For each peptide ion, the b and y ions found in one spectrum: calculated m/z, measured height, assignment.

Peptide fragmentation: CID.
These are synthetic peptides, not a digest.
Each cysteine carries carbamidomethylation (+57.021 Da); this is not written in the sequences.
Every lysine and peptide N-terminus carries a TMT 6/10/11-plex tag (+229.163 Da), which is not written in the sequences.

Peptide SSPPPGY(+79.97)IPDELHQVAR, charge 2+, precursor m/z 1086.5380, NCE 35
317.2022 6 b1
345.2245 3 y3
404.2343 44 b2
473.2831 7 y4
484.2514 7 y8^2
501.2870 7 b3
589.3198 1 y10^2
610.3420 15 y5
710.8347 1 y11^2
723.4260 27 y6
739.3454 2 y12^2
752.4140 4 b6
787.8718 15 y13^2
836.3981 49 y14^2
850.4001 3 b13^2
852.4686 100 y7
884.9246 38 y15^2
914.4294 10 b14^2
928.4406 6 y16^2
963.9636 3 b15^2
967.4955 6 y8
995.4437 12 b7
999.4822 6 b16^2
1064.5483 77 y9
1108.5277 23 b8
1177.6324 19 y10
1205.5806 2 b9
1320.6074 53 b10
1420.6621 2 y11
1449.6500 12 b11
1477.6835 11 y12
1562.7341 6 b12
1574.7363 21 y13
1671.7891 43 y14
1699.7930 5 b13
1768.8418 78 y15
1827.8516 7 b14
1855.8739 6 y16
1926.9200 4 b15
1997.9572 7 b16

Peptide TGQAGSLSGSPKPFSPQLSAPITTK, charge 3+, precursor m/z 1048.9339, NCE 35
331.2179 2 b1
376.2757 11 y1
388.2393 2 b2
477.3234 13 y2
516.2979 11 b3
578.3711 19 y3
587.3350 8 b4
642.8899 2 y10^2
644.3565 6 b5
686.4059 2 y11^2
691.4551 1 y4
731.3885 9 b6
765.4380 100 b12^2
788.5079 92 y5
808.4665 6 y13^2
813.9644 4 b13^2
844.4726 14 b7
859.5450 24 y6
887.4986 21 b14^2
931.5046 99 b8
946.5771 31 y7
979.5410 1 b16^2
987.0954 2 y14^2
988.5261 9 b9
1035.6218 26 y15^2
1059.6611 9 y8
1075.5581 27 b10
1079.1378 5 y16^2
1100.1123 34 b18^2
1107.6486 11 y17^2
1143.6283 24 b19^2
1151.1646 19 y18^2
1172.6108 2 b11
1179.1469 51 b20^2
1187.7197 5 y9
1207.7065 7 y19^2
1227.6733 4 b21^2
1251.2227 7 y20^2
1279.7334 11 y21^2
1284.7725 65 y10
1315.2520 12 y22^2
1334.7391 5 b23^2
1371.8044 16 y11
1379.2811 3 y23^2
1385.2629 4 b24^2
1407.7919 12 y24^2
1518.8729 2 y12
1529.8688 25 b12
1615.9257 35 y13
1773.9900 3 b14
1861.0220 3 b15

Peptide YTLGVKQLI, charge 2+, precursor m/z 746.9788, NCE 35
365.7549 1 y4^2
393.2336 14 b1
494.2812 15 b2
500.3418 1 y7^2
560.8602 40 b6^2
607.3653 15 b3
624.8895 77 b7^2
664.3867 17 b4
681.4315 100 b8^2
730.5024 18 y4
763.4551 10 b5
829.5709 5 y5
886.5923 26 y6
999.6764 12 y7
1100.7241 25 y8
1120.7130 3 b6

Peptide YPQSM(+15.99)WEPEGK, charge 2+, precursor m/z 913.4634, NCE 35
376.2757 4 y1
393.2336 37 b1
433.2972 28 y2
490.2863 2 b2
562.3398 1 y3
618.3448 5 b3
659.3926 100 y4
705.3769 5 b4
717.3503 33 y10^2
788.4351 21 y5
852.4123 8 b5
974.5145 23 y6
1038.4916 8 b6
1121.5498 3 y7
1167.5342 37 b7
1208.5819 7 y8
1393.6295 11 b9
1433.6932 42 y10
1450.6510 1 b10

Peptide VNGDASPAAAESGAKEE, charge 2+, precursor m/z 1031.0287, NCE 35
329.2386 7 b1
443.2816 7 b2
500.3030 5 b3
615.3300 100 b4
634.3609 12 y3
644.8328 1 y11^2
686.3671 26 b5
705.3980 6 y4
762.4195 14 y5
773.3991 48 b6
849.4515 42 y6
870.4518 4 b7
892.9808 38 b15^2
941.4890 16 b8
957.5021 62 b16^2
978.4941 16 y7
1012.5261 18 b9
1049.5312 23 y8
1083.5632 12 b10
1120.5684 20 y9
1191.6055 7 y10
1212.6058 23 b11
1288.6582 76 y11
1299.6378 10 b12
1356.6593 3 b13
1375.6903 23 y12
1427.6964 7 b14
1446.7274 71 y13
1561.7543 3 y14
1618.7758 7 y15
1732.8187 11 y16